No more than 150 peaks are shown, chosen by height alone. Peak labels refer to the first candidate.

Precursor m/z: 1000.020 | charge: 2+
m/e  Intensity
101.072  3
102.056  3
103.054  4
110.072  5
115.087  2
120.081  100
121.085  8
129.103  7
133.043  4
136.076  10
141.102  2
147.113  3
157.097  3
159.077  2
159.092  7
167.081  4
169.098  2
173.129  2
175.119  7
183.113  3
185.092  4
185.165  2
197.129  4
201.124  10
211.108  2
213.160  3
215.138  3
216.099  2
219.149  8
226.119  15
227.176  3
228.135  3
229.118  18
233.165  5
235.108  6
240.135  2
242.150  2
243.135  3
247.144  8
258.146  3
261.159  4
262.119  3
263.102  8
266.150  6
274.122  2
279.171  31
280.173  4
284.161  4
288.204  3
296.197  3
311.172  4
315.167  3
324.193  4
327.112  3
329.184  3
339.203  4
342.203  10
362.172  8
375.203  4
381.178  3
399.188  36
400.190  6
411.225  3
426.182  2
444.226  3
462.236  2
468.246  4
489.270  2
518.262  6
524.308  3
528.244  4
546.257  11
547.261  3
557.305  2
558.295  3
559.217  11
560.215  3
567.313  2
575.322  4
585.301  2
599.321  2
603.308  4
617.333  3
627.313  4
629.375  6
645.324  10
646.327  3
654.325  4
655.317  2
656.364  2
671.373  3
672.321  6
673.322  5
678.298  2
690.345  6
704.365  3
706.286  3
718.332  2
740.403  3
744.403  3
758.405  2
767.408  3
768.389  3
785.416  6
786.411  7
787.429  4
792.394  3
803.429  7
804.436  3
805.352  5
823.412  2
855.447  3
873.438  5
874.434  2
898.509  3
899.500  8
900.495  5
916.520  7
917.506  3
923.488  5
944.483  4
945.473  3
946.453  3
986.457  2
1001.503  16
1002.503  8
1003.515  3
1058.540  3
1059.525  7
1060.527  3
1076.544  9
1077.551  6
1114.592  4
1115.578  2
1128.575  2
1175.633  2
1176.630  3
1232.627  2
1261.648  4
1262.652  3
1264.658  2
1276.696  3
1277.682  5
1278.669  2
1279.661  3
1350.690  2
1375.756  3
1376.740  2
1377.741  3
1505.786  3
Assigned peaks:
* 279.171 = y2 +FL
* 923.488 = y8
* 229.118 = b2 +EV
* 342.203 = b3 +I
* 489.270 = b4 +F
* 603.308 = b5 +N
* 690.345 = b6 +S
* 803.429 = b7 +L
* 916.520 = b8 +L
* 1076.544 = b9 +C(cam)
* 261.159 = y2-H2O
* 211.108 = b2-H2O
* 324.193 = b3-H2O
* 585.301 = b5-H2O
* 785.416 = b7-H2O
* 786.411 = b7-NH3
* 898.509 = b8-H2O
* 1058.540 = b9-H2O
* 1059.525 = b9-NH3
* 102.056 = a1
* 201.124 = a2
* 575.322 = a5
* 266.150 = int PSV-H2O
* 284.161 = int PSV
* 315.167 = int NSL
* 362.172 = int VDF
* 375.203 = int IFN
* 399.188 = int PSVD
* 462.236 = int IFNS
* 546.257 = int PSVDF
* 645.324 = int PSVDFV
* 120.081 = imm(F)
* 133.043 = imm(C(cam))
* 121.085 = imm(F) 13C
* 280.173 = y2 13C
* 400.190 = int PSVD 13C
* 547.261 = int PSVDF 13C
* 646.327 = int PSVDFV 13C
* 804.436 = b7 13C
* 1060.527 = b9-NH3 13C
* 1077.551 = b9 13C
Possible peptides:
#1 EVIFNSLLC(cam)PSVDFVFL	very high
Mods: carbamidomethylation on C9
Molecular formula: C95H143N19O26S
Matched intensity: 47%
Protein's organism: Bos taurus
Neutral mass: 1998.025 Da
Termini: one end was not made by the enzyme

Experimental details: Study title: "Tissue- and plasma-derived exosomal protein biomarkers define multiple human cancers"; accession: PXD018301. Organisms in this study: Homo sapiens and Mus musculus. Conditions of this sample: strain: AsPC-1 (pancreatic cancer cell line); material: exosomes from cell culture supernatant; extract: sequential ultracentrifugation, tryptic digest. Proteins were proteolysed with trypsin. Tandem mass spectra were obtained by HCD.